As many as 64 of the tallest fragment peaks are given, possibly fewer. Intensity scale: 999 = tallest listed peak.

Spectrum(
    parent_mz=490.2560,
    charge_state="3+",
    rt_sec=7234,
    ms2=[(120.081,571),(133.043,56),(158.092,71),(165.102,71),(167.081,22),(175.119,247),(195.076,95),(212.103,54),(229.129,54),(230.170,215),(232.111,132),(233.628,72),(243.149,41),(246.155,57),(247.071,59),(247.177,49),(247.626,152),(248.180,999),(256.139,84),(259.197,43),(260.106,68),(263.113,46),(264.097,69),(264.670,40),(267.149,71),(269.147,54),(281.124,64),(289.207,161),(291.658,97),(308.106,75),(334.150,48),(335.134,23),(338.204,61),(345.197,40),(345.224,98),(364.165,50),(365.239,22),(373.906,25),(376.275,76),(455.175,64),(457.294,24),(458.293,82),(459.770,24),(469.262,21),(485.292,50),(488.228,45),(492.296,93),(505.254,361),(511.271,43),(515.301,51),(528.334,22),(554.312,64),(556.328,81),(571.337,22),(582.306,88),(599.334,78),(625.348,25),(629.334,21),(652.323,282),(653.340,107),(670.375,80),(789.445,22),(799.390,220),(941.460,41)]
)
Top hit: [+229.1629]-NPSAAFFC[+57.0215]VAR 0.99
Elemental formula: C63[13C]4H102N17[15N]O17S | Mass error: -2.3 ppm | Share of listed intensity explained: 44% | Bond coverage: 8 of 10 | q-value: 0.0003 | Species: Homo sapiens | Order not fixed by the main ion series: N1-S3
Annotation:
m/z 120.081: immonium F
m/z 133.043: immonium C(cam)
m/z 158.092: y1-NH3
m/z 175.119: y1
m/z 229.129: y2-NH3
m/z 230.170: whole tag
m/z 246.155: y2
m/z 345.224: y3
m/z 455.175: int. FFC[+57.0215]
m/z 488.228: y4-NH3
m/z 505.254: y4
m/z 511.271: b3-NH3
m/z 571.337: a4
m/z 582.306: b4-NH3
m/z 599.334: b4
m/z 652.323: y5
m/z 653.340: b5-NH3
m/z 670.375: b5
m/z 799.390: y6
m/z 941.460: y8

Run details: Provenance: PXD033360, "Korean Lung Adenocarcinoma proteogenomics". The sample comes from Homo sapiens. Experimental condition: material: lung tissue; clinical group: never-smoker lung adenocarcinoma without EGFR or ALK alteration; extract: tryptic peptides, high-pH reversed-phase fraction, global proteome; fraction: 21. Digestion was done with trypsin. Instrument used: Q Exactive. Fragmentation used: HCD.